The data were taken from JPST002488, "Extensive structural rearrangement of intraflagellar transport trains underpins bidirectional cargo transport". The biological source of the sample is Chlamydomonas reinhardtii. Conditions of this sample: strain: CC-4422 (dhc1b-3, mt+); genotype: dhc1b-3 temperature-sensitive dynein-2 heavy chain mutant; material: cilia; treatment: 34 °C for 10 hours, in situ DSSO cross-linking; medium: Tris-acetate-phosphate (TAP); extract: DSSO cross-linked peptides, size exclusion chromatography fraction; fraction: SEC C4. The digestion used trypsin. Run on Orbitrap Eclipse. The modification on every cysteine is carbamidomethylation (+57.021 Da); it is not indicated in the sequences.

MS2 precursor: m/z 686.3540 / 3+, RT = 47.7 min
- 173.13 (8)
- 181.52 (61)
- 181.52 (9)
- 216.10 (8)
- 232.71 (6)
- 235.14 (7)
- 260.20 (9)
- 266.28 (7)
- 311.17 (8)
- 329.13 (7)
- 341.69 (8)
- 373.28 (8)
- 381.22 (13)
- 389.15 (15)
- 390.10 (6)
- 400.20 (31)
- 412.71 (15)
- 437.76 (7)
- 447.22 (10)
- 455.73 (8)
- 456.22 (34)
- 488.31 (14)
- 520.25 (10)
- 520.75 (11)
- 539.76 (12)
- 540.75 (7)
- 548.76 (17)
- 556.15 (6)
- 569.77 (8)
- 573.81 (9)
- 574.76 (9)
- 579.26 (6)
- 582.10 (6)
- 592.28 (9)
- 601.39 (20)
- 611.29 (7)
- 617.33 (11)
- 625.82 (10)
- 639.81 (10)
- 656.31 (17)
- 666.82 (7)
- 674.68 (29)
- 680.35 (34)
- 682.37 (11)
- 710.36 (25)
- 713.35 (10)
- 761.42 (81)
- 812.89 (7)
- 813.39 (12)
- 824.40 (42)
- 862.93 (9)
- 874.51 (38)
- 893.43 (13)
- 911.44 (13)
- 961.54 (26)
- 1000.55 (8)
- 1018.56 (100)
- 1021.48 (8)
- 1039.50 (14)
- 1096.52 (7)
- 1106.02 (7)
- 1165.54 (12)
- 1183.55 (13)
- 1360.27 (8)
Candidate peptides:
  VYHPNVNSQGSICLDILK (confident)
Monoisotopic mass: 2056.0412 Da
Protein: UBC core domain-containing protein (CHLRE_16g693700v5, A8JBJ3)
Position in protein: 73-90
Taxon: Chlamydomonas reinhardtii
Observed mass: 2056.040 Da
Peaks accounted for: 216.10 [int SQ]; 235.14 [a(2)]; 260.20 [y(2)]; 311.17 [int PNV]; 373.28 [y(3)]; 381.22 [y(6)²⁺]; 389.15 [int CLD]; 400.20 [b(3)]; 412.71 [b(7)²⁺]; 437.76 [y(7)²⁺]; 447.22 [b(8)-H2O²⁺]; 456.22 [b(8)²⁺]; 488.31 [y(4)]; 520.25 [b(9)²⁺]; 520.75 [b(9)²⁺ iso1]; 539.76 [b(10)-H2O²⁺]; 548.76 [b(10)²⁺]; 573.81 [y(10)²⁺]; 592.28 [b(11)²⁺]; 601.39 [y(5)]; 611.29 [b(5)]; 617.33 [y(11)²⁺]; 639.81 [b(12)-H2O²⁺]; 680.35 [p-H2O³⁺]; 682.37 [a(6)]; 710.36 [b(6)]; 761.42 [y(6)]; 824.40 [b(7)]; 874.51 [y(7)]; 893.43 [b(8)-H2O]; 911.44 [b(8)]; 961.54 [y(8)]; 1000.55 [y(9)-H2O]; 1018.56 [y(9)]; 1021.48 [b(9)-H2O]; 1039.50 [b(9)]; 1096.52 [b(10)]; 1165.54 [b(11)-H2O]; 1183.55 [b(11)]